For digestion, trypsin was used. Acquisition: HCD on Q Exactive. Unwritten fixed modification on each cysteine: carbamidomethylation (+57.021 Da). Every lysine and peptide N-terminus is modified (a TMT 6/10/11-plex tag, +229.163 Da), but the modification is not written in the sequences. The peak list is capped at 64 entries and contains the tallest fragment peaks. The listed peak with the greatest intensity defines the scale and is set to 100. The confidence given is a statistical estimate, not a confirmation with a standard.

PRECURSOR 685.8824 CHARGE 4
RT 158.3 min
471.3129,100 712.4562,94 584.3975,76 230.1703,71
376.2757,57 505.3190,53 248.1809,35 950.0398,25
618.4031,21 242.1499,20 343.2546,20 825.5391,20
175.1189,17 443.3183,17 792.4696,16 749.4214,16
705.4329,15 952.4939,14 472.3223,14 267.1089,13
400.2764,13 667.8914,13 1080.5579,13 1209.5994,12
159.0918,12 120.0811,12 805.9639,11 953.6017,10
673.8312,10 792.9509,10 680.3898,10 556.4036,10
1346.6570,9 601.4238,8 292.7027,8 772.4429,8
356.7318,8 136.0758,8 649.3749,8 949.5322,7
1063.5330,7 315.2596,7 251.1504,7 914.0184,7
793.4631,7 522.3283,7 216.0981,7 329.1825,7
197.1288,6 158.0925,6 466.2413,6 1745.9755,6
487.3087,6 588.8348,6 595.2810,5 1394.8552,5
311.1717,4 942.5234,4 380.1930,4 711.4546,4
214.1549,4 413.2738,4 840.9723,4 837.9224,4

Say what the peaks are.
[(376.2757, "y1+ +K"), (505.3190, "y2+ +E"), (618.4031, "y3+ +L"), (705.4329, "y4+ +S"), (792.4696, "y5+ +S"), (952.4939, "y6+ +C"), (1080.5579, "y7+ +Q"), (1209.5994, "y8+ +E"), (1346.6570, "y9+ +H"), (673.8312, "y9++"), (837.9224, "y12++ +SQL"), (343.2546, "b1+ +I"), (400.2764, "b2+ +G"), (471.3129, "b3+ +A"), (584.3975, "b4+ +L"), (712.4562, "b5+ +Q"), (825.5391, "b6+ +L"), (953.6017, "b7+ +Q"), (1394.8552, "b11+"), (487.3087, "y2-H2O+"), (1063.5330, "y7-NH3+"), (315.2596, "a1+"), (443.3183, "a3+"), (556.4036, "a4+"), (214.1549, "internal LQ-CO"), (216.0981, "internal SQ"), (242.1499, "internal LQ"), (251.1504, "internal LH"), (267.1089, "internal HE"), (311.1717, "internal QLS-H2O"), (329.1825, "internal QLS"), (380.1930, "internal LHE"), (466.2413, "internal SQLH"), (230.1703, "tag ion")]

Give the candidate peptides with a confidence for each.
IGALQLQLSQLHEQCSSLEK
Confidence: secure, 99%
Lower-ranked matches: -